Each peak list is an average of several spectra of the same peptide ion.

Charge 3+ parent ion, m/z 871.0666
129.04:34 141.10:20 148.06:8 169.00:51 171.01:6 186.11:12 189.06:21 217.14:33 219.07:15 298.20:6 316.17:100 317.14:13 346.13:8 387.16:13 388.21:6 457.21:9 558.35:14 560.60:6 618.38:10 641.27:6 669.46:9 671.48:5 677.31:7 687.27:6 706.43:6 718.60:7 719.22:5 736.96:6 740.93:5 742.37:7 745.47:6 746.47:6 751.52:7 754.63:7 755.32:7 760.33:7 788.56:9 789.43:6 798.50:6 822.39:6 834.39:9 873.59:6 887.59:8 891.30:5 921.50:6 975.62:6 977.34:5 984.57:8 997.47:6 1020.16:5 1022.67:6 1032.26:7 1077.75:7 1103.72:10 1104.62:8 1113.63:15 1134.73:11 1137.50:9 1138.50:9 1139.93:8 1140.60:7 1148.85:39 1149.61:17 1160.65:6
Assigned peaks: {"y3": 316.17, "b23^2": 1148.85, "b2": 217.14, "a2": 189.06, "y2": 219.07, "y4": 387.16, "b6": 618.38, "b11": 1137.50, "b8": 834.39, "b19^2 or y10-H2O": 984.57, "y1": 148.06, "b3": 346.13, "b21^2": 1077.75, "a7": 677.31, "b9": 921.50, "b7-H2O": 687.27, "y9": 873.59, "y20^2": 997.47, "y3-H2O": 298.20, "b13^2": 641.27, "b20^2": 1020.16}
Best match: SEESGKSESTDSGKVTETKADAAPAE
Conf.: 0.99
PTMs: none; Formula: C104H171N29O49; Calculated monoisotopic mass: 2610.1780 Da; Explained intensity: 44%; Bond coverage: 14 of 25

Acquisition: Sample origin: Zea mays. Peptides were fragmented with HCD. The fragment scans are low resolution (about ±0.5 m/z).